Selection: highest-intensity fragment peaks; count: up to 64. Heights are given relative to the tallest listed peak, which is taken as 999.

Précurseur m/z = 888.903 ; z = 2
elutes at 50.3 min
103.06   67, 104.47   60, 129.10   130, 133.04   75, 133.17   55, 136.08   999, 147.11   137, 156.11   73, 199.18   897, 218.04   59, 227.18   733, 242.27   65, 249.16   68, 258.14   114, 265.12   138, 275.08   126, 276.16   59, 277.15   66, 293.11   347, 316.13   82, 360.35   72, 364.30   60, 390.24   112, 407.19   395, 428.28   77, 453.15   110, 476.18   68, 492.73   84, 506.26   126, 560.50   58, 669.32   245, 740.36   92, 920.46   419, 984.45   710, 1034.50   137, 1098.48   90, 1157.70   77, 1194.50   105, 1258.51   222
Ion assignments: 147.11 (y1 +K); 276.16 (y2 +E); 506.26 (y4 +VM); 669.32 (y5 +Y); 740.36 (y6 +A); 984.45 (y8 +PM[Oxidation]); 492.73 (y8++); 1098.48 (y9 +N); 227.18 (b2 +LL); 390.24 (b3 +Y); 129.10 (y1-H2O); 258.14 (y2-H2O); 920.46 (y8-CH4SO); 1034.50 (y9-CH4SO); 199.18 (a2); 249.16 (internal-LY-CO); 265.12 (internal-YE-CO); 275.08 (internal-C[Carbamidomethyl]N); 277.15 (internal-LY); 293.11 (internal-YE); 316.13 (internal-PM[Oxidation]A); 453.15 (internal-YEC[Carbamidomethyl]); 133.04 (immonium C(cam)); 136.08 (immonium Y)
Peptide call: LLYEC[Carbamidomethyl]NPM[Oxidation]AYVMEK
Match probability: 0.99
Close rivals: n/a
Molecular formula: C78H121N17O24S3 | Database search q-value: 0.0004 | Source protein: Fructose-1,6-bisphosphatase 1 (FBP1, P09467) | Position in protein: 278-291 | Protein's organism: Homo sapiens | Neutral mass: 1775.791 Da | Residues the ladder does not order: E4-C5, P7-M8, V11-M12

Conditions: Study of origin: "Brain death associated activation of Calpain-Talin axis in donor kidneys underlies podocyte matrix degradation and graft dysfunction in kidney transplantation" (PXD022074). Sample from Homo sapiens. The sample: run type: fraction series; material: kidney cortex biopsy, pooled; fraction: gel slice 16. Digest: trypsin. The instrument was Q Exactive HF.